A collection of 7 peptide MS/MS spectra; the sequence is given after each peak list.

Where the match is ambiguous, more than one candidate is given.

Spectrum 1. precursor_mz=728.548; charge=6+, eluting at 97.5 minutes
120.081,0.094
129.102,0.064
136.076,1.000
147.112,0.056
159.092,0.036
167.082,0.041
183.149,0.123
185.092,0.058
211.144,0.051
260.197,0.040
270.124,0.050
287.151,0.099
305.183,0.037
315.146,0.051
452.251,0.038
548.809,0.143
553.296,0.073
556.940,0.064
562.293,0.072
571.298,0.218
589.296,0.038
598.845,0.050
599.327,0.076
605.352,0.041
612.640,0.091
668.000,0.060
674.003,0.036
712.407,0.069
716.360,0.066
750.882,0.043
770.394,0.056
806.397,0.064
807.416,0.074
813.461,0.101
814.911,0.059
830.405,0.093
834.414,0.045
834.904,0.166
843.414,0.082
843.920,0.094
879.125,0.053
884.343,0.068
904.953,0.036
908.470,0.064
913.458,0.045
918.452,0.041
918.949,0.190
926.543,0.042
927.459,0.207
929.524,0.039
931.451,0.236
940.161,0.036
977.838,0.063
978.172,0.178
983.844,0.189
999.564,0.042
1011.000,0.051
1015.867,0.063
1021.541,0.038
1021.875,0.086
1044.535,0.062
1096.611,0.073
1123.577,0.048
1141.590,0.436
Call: QWPARPGLQHQNSQGPAPSVTLNRTINLYPLTNYTFGTK [fairly high, 90%]
Modifications: none; Chemical formula: C196H301N57O57; Protein: Cleavage and polyadenylation specificity factor subunit 5 (LOC113508922, A0A7E5X3X5); Organism: Trichoplusia ni
Peak annotations:
120.081,0.094 (imm(F))
129.102,0.064 (y1-H2O)
136.076,1.000 (imm(Y))
147.112,0.056 (y1)
159.092,0.036 (imm(W))
167.082,0.041 (int PS-H2O)
183.149,0.123 (int PL-CO)
185.092,0.058 (int PS)
211.144,0.051 (int PL)
260.197,0.040 (?)
270.124,0.050 (?)
287.151,0.099 (a2)
305.183,0.037 (y3)
315.146,0.051 (b2)
452.251,0.038 (y4)
548.809,0.143 (?)
553.296,0.073 (y5)
556.940,0.064 (?)
562.293,0.072 (y10-H2O²⁺)
571.298,0.218 (y10²⁺)
589.296,0.038 (int PLTNY)
598.845,0.050 (?)
599.327,0.076 (?)
605.352,0.041 (?)
612.640,0.091 (?)
668.000,0.060 (?)
674.003,0.036 (?)
712.407,0.069 (?)
716.360,0.066 (y6)
750.882,0.043 (b13²⁺)
770.394,0.056 (?)
806.397,0.064 (b14-NH3²⁺)
807.416,0.074 (?)
813.461,0.101 (?)
814.911,0.059 (b14²⁺)
830.405,0.093 (y7)
834.414,0.045 (b15-H2O²⁺)
834.904,0.166 (b15-NH3²⁺)
843.414,0.082 (b15²⁺)
843.920,0.094 (b15²⁺+i)
879.125,0.053 (?)
884.343,0.068 (?)
904.953,0.036 (?)
908.470,0.064 (?)
913.458,0.045 (?)
918.452,0.041 (b17-H2O²⁺)
918.949,0.190 (b17-NH3²⁺)
926.543,0.042 (?)
927.459,0.207 (b17²⁺)
929.524,0.039 (?)
931.451,0.236 (y8)
940.161,0.036 (?)
977.838,0.063 (?)
978.172,0.178 (?)
983.844,0.189 (b27³⁺)
999.564,0.042 (?)
1011.000,0.051 (b19-NH3²⁺)
1015.867,0.063 (?)
1021.541,0.038 (b28³⁺)
1021.875,0.086 (b28³⁺+i)
1044.535,0.062 (y9)
1096.611,0.073 (?)
1123.577,0.048 (y10-H2O)
1141.590,0.436 (y10)

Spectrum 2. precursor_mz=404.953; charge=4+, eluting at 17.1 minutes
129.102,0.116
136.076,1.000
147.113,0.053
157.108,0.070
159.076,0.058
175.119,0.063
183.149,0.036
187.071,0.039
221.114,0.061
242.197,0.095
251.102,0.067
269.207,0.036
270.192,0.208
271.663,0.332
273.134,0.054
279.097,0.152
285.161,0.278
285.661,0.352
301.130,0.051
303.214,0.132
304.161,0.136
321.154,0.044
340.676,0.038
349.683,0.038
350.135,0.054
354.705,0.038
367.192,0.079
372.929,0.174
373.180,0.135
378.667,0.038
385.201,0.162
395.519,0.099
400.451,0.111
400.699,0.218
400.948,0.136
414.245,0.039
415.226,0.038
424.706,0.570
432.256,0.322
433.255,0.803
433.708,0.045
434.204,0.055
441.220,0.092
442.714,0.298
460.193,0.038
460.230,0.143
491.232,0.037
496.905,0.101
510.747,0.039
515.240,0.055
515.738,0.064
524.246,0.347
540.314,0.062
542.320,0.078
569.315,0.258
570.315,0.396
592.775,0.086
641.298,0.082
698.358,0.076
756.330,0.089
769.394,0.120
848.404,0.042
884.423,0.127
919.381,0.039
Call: RIYHYDAEHERK [high, 99%]
Modifications: none; Chemical formula: C71H105N23O21; Protein: DNA methyltransferase 1-associated protein 1 (LOC113497608, A0A7E5VXE6); Organism: Trichoplusia ni
Peak annotations:
129.102,0.116 (y1-H2O)
136.076,1.000 (imm(Y))
147.113,0.053 (y1)
157.108,0.070 (?)
159.076,0.058 (int DA-CO)
175.119,0.063 (?)
183.149,0.036 (?)
187.071,0.039 (int DA)
221.114,0.061 (?)
242.197,0.095 (a2)
251.102,0.067 (int YD-CO)
269.207,0.036 (?)
270.192,0.208 (b2)
271.663,0.332 (?)
273.134,0.054 (int YH-CO)
279.097,0.152 (int YD)
285.161,0.278 (y4²⁺)
285.661,0.352 (b4²⁺)
301.130,0.051 (int YH)
303.214,0.132 (y2)
304.161,0.136 (?)
321.154,0.044 (?)
340.676,0.038 (y5-H2O²⁺)
349.683,0.038 (y5²⁺)
350.135,0.054 (int YDA)
354.705,0.038 (?)
367.192,0.079 (b5²⁺)
372.929,0.174 (?)
373.180,0.135 (?)
378.667,0.038 (?)
385.201,0.162 (y6²⁺)
395.519,0.099 (y9³⁺)
400.451,0.111 (p-H2O⁴⁺)
400.699,0.218 (p-NH3⁴⁺)
400.948,0.136 (p-NH3⁴⁺+i)
414.245,0.039 (y3-H2O)
415.226,0.038 (y3-NH3)
424.706,0.570 (b6²⁺)
432.256,0.322 (y3)
433.255,0.803 (b3)
433.708,0.045 (y7-H2O²⁺)
434.204,0.055 (y7-NH3²⁺)
441.220,0.092 (?)
442.714,0.298 (y7²⁺)
460.193,0.038 (?)
460.230,0.143 (?)
491.232,0.037 (?)
496.905,0.101 (?)
510.747,0.039 (?)
515.240,0.055 (y8-H2O²⁺)
515.738,0.064 (b8-H2O²⁺)
524.246,0.347 (y8²⁺)
540.314,0.062 (?)
542.320,0.078 (a4)
569.315,0.258 (y4)
570.315,0.396 (b4)
592.775,0.086 (y9²⁺)
641.298,0.082 (?)
698.358,0.076 (y5)
756.330,0.089 (?)
769.394,0.120 (y6)
848.404,0.042 (b6)
884.423,0.127 (y7)
919.381,0.039 (?)

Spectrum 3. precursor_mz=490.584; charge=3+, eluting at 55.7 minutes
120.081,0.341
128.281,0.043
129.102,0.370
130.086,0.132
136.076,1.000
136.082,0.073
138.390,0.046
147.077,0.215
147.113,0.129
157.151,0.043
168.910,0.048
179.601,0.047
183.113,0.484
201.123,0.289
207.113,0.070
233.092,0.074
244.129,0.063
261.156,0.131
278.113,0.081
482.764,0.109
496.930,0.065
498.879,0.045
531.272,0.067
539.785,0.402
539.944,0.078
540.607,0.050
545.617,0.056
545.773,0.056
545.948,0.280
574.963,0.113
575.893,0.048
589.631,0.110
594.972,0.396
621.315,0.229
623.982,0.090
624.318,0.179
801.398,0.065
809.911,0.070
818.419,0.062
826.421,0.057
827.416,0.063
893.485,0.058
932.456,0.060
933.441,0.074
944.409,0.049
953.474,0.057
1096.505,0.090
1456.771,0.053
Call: EVYNAFRESLNK [high, 99%]
Modifications: none; Chemical formula: C65H100N18O21; Protein: Conserved oligomeric Golgi complex subunit 8 (LOC113498439, A0A7E5W0T4); Organism: Trichoplusia ni
Peak annotations:
120.081,0.341 (imm(F))
128.281,0.043 (?)
129.102,0.370 (y1-H2O)
130.086,0.132 (y1-NH3)
136.076,1.000 (imm(Y))
136.082,0.073 (?)
138.390,0.046 (?)
147.077,0.215 (?)
147.113,0.129 (y1)
157.151,0.043 (?)
168.910,0.048 (?)
179.601,0.047 (?)
183.113,0.484 (?)
201.123,0.289 (a2)
207.113,0.070 (?)
233.092,0.074 (?)
244.129,0.063 (y2-NH3)
261.156,0.131 (y2)
278.113,0.081 (int YN)
482.764,0.109 (y8²⁺)
496.930,0.065 (?)
498.879,0.045 (?)
531.272,0.067 (y9-NH3²⁺)
539.785,0.402 (y9²⁺)
539.944,0.078 (?)
540.607,0.050 (?)
545.617,0.056 (?)
545.773,0.056 (?)
545.948,0.280 (?)
574.963,0.113 (?)
575.893,0.048 (?)
589.631,0.110 (?)
594.972,0.396 (?)
621.315,0.229 (y10²⁺)
623.982,0.090 (?)
624.318,0.179 (?)
801.398,0.065 (?)
809.911,0.070 (?)
818.419,0.062 (?)
826.421,0.057 (?)
827.416,0.063 (?)
893.485,0.058 (y7)
932.456,0.060 (?)
933.441,0.074 (?)
944.409,0.049 (?)
953.474,0.057 (?)
1096.505,0.090 (b9)
1456.771,0.053 (?)

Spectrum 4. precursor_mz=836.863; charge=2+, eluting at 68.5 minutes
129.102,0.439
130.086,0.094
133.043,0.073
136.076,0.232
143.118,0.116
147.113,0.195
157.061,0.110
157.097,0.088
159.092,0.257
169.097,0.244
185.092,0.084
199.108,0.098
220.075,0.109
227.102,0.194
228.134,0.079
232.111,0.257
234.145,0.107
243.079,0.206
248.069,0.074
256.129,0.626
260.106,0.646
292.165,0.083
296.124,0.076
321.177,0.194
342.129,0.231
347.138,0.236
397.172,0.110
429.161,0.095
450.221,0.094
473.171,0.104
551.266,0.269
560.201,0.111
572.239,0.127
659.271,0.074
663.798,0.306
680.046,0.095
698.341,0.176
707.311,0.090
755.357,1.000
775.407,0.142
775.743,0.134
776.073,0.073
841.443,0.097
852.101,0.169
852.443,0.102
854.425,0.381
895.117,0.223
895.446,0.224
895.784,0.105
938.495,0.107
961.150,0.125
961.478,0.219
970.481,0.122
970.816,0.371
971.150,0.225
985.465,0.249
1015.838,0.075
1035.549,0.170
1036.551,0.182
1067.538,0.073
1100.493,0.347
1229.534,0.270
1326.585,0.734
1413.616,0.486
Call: VC(+57.02)SPEDMVGFTESSK [high, 99%]
Modifications: carbamidomethylation on C2; Chemical formula: C69H109N17O27S2; Protein: Vesicle-fusing ATPase (LOC113502529, A0A7E5WHV4); Organism: Trichoplusia ni
Peak annotations:
129.102,0.439 (y1-H2O)
130.086,0.094 (y1-NH3)
133.043,0.073 (imm(C(cam)))
136.076,0.232 (?)
143.118,0.116 (?)
147.113,0.195 (y1)
157.061,0.110 (?)
157.097,0.088 (int VG)
159.092,0.257 (?)
169.097,0.244 (?)
185.092,0.084 (int SP)
199.108,0.098 (int PE-CO)
220.075,0.109 (int C(+57.02)S-CO)
227.102,0.194 (int PE)
228.134,0.079 (?)
232.111,0.257 (a2)
234.145,0.107 (y2)
243.079,0.206 (?)
248.069,0.074 (int C(+57.02)S)
256.129,0.626 (?)
260.106,0.646 (b2)
292.165,0.083 (?)
296.124,0.076 (?)
321.177,0.194 (y3)
342.129,0.231 (int PED)
347.138,0.236 (b3)
397.172,0.110 (?)
429.161,0.095 (int SPED)
450.221,0.094 (y4)
473.171,0.104 (int PEDM)
551.266,0.269 (y5)
560.201,0.111 (?)
572.239,0.127 (int PEDMV)
659.271,0.074 (?)
663.798,0.306 (y12²⁺)
680.046,0.095 (?)
698.341,0.176 (y6)
707.311,0.090 (y13²⁺)
755.357,1.000 (y7)
775.407,0.142 (?)
775.743,0.134 (?)
776.073,0.073 (?)
841.443,0.097 (?)
852.101,0.169 (?)
852.443,0.102 (?)
854.425,0.381 (y8)
895.117,0.223 (?)
895.446,0.224 (?)
895.784,0.105 (?)
938.495,0.107 (?)
961.150,0.125 (?)
961.478,0.219 (?)
970.481,0.122 (?)
970.816,0.371 (?)
971.150,0.225 (?)
985.465,0.249 (y9)
1015.838,0.075 (?)
1035.549,0.170 (?)
1036.551,0.182 (?)
1067.538,0.073 (?)
1100.493,0.347 (y10)
1229.534,0.270 (y11)
1326.585,0.734 (y12)
1413.616,0.486 (y13)

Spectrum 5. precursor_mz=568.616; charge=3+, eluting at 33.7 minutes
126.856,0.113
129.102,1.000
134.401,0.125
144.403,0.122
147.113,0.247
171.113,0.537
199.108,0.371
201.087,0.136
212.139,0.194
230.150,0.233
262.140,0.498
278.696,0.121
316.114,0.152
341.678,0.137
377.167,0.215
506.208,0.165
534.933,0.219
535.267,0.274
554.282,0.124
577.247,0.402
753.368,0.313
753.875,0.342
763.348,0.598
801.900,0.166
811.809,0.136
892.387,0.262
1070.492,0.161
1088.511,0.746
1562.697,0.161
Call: TPTSTKPVESVAEDDK [high, 99%]
Modifications: none; Chemical formula: C71H118N18O30; Protein: Uncharacterized protein LOC113505539 (LOC113505539, A0A7E5WUZ4); Organism: Trichoplusia ni
Peak annotations:
126.856,0.113 (?)
129.102,1.000 (y1-H2O)
134.401,0.125 (?)
144.403,0.122 (?)
147.113,0.247 (y1)
171.113,0.537 (a2)
199.108,0.371 (b2)
201.087,0.136 (int AE)
212.139,0.194 (int TK-H2O)
230.150,0.233 (int TK)
262.140,0.498 (y2)
278.696,0.121 (?)
316.114,0.152 (int AED)
341.678,0.137 (?)
377.167,0.215 (y3)
506.208,0.165 (y4)
534.933,0.219 (y15³⁺)
535.267,0.274 (y15³⁺+i)
554.282,0.124 (?)
577.247,0.402 (y5)
753.368,0.313 (y14²⁺)
753.875,0.342 (y14²⁺+i)
763.348,0.598 (y7)
801.900,0.166 (y15²⁺)
811.809,0.136 (?)
892.387,0.262 (y8)
1070.492,0.161 (y10-H2O)
1088.511,0.746 (y10)
1562.697,0.161 (?)

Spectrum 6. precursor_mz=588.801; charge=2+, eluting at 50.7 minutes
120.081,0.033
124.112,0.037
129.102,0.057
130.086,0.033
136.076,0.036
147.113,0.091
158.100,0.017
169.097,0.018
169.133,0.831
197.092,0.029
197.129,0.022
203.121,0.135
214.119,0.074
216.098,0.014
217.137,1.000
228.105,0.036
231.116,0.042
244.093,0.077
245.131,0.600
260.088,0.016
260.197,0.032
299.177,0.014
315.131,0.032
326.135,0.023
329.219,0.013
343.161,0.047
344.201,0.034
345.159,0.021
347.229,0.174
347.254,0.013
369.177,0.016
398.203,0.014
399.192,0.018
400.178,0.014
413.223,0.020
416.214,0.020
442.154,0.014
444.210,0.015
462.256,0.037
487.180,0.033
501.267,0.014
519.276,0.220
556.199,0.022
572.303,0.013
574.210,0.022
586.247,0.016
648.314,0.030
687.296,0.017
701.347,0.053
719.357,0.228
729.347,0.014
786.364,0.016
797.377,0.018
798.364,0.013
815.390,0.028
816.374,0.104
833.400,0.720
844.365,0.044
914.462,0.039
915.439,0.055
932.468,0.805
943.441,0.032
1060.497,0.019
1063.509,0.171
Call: LMVNEAGDSLK [high, 99%]
Modifications: none; Chemical formula: C49H85N13O18S; Protein: Brain tumor protein-like (LOC113508404, A0A7E5X1Z5); Organism: Trichoplusia ni
Peak annotations:
120.081,0.033 (?)
124.112,0.037 (?)
129.102,0.057 (y1-H2O)
130.086,0.033 (y1-NH3)
136.076,0.036 (?)
147.113,0.091 (y1)
158.100,0.017 (?)
169.097,0.018 (?)
169.133,0.831 (?)
197.092,0.029 (?)
197.129,0.022 (?)
203.121,0.135 (int MV-CO)
214.119,0.074 (int VN)
216.098,0.014 (int NE-CO)
217.137,1.000 (a2)
228.105,0.036 (?)
231.116,0.042 (int MV)
244.093,0.077 (int NE)
245.131,0.600 (b2)
260.088,0.016 (int GDS)
260.197,0.032 (y2)
299.177,0.014 (?)
315.131,0.032 (int NEA)
326.135,0.023 (?)
329.219,0.013 (y3-H2O)
343.161,0.047 (int VNE)
344.201,0.034 (b3)
345.159,0.021 (int MVN)
347.229,0.174 (y3)
347.254,0.013 (?)
369.177,0.016 (?)
398.203,0.014 (?)
399.192,0.018 (?)
400.178,0.014 (?)
413.223,0.020 (?)
416.214,0.020 (?)
442.154,0.014 (?)
444.210,0.015 (?)
462.256,0.037 (y4)
487.180,0.033 (?)
501.267,0.014 (y5-H2O)
519.276,0.220 (y5)
556.199,0.022 (?)
572.303,0.013 (y6-H2O)
574.210,0.022 (?)
586.247,0.016 (?)
648.314,0.030 (?)
687.296,0.017 (?)
701.347,0.053 (y7-H2O)
719.357,0.228 (y7)
729.347,0.014 (?)
786.364,0.016 (?)
797.377,0.018 (?)
798.364,0.013 (?)
815.390,0.028 (y8-H2O)
816.374,0.104 (y8-NH3)
833.400,0.720 (y8)
844.365,0.044 (?)
914.462,0.039 (y9-H2O)
915.439,0.055 (y9-NH3)
932.468,0.805 (y9)
943.441,0.032 (?)
1060.497,0.019 (?)
1063.509,0.171 (y10)

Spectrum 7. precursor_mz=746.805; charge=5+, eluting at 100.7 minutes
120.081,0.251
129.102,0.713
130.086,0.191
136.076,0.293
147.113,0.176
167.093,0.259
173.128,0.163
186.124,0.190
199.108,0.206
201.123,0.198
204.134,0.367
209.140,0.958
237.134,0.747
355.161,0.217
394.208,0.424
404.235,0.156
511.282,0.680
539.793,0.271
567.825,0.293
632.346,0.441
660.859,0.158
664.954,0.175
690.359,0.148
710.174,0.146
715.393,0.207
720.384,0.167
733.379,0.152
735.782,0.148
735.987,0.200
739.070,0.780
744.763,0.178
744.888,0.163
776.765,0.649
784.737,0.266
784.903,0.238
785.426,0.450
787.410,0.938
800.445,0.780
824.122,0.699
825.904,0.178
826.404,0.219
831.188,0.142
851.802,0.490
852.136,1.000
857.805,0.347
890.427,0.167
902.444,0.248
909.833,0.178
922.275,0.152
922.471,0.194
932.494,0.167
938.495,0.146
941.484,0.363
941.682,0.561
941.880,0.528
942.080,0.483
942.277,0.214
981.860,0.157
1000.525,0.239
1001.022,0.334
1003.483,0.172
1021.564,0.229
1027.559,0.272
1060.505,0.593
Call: SSDGISPPPRIRRGPTDILQALAATVGTDPTAAHYK [fairly high, 90%]
Modifications: none; Chemical formula: C162H265N49O52; Protein: Protein PTCD3 homolog, mitochondrial-like (LOC113508484, A0A7E5X4M0); Organism: Trichoplusia ni
Peak annotations:
120.081,0.251 (?)
129.102,0.713 (y1-H2O)
130.086,0.191 (y1-NH3)
136.076,0.293 (imm(Y))
147.113,0.176 (y1)
167.093,0.259 (?)
173.128,0.163 (?)
186.124,0.190 (?)
199.108,0.206 (?)
201.123,0.198 (?)
204.134,0.367 (?)
209.140,0.958 (?)
237.134,0.747 (?)
355.161,0.217 (?)
394.208,0.424 (y7²⁺)
404.235,0.156 (?)
511.282,0.680 (?)
539.793,0.271 (?)
567.825,0.293 (?)
632.346,0.441 (b12²⁺)
660.859,0.158 (?)
664.954,0.175 (?)
690.359,0.148 (y6)
710.174,0.146 (?)
715.393,0.207 (b20³⁺)
720.384,0.167 (?)
733.379,0.152 (?)
735.782,0.148 (?)
735.987,0.200 (?)
739.070,0.780 (b21³⁺)
744.763,0.178 (?)
744.888,0.163 (?)
776.765,0.649 (b22³⁺)
784.737,0.266 (?)
784.903,0.238 (y16-H2O²⁺)
785.426,0.450 (?)
787.410,0.938 (y7)
800.445,0.780 (b23³⁺)
824.122,0.699 (b24³⁺)
825.904,0.178 (?)
826.404,0.219 (?)
831.188,0.142 (?)
851.802,0.490 (?)
852.136,1.000 (?)
857.805,0.347 (b25³⁺)
890.427,0.167 (?)
902.444,0.248 (y8)
909.833,0.178 (b27³⁺)
922.275,0.152 (?)
922.471,0.194 (?)
932.494,0.167 (?)
938.495,0.146 (?)
941.484,0.363 (?)
941.682,0.561 (?)
941.880,0.528 (?)
942.080,0.483 (?)
942.277,0.214 (?)
981.860,0.157 (b29³⁺)
1000.525,0.239 (?)
1001.022,0.334 (?)
1003.483,0.172 (y9)
1021.564,0.229 (?)
1027.559,0.272 (?)
1060.505,0.593 (y10)

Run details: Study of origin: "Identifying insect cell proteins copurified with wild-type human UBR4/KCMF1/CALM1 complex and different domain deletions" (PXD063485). Derived from Trichoplusia ni. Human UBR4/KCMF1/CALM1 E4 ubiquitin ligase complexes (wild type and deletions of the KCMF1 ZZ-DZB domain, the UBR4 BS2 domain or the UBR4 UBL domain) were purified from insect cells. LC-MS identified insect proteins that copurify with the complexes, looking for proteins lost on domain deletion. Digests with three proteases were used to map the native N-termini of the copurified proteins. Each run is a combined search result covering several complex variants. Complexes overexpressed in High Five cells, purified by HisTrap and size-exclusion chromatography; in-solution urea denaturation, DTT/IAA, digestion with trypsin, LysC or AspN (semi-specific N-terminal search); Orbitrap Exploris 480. Recorded for this sample: strain: High Five cells; material: purified recombinant human UBR4/KCMF1/CALM1 complex with copurified insect proteins; extract: HisTrap affinity and size-exclusion purification. Proteins were proteolysed with trypsin. Which instrument and fragmentation? Orbitrap Exploris 480 and HCD.